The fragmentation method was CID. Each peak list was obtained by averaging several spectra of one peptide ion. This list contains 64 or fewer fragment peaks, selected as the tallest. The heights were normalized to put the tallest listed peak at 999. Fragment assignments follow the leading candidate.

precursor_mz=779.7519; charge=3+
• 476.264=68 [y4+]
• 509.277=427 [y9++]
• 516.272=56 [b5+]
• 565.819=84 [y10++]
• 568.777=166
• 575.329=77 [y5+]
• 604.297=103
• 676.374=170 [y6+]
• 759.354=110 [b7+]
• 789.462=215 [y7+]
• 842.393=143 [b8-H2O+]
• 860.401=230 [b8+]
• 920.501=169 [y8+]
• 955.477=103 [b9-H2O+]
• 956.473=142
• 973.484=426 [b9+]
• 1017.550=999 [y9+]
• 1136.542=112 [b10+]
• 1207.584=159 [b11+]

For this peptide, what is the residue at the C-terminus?
K, that is, lysine.

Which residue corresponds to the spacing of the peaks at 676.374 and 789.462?
A gap of 113.088 fits leucine or isoleucine (L/I), residue mass 113.084.

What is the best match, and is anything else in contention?
SPLAFNETIYALPMLTVLTDK, probability 0.99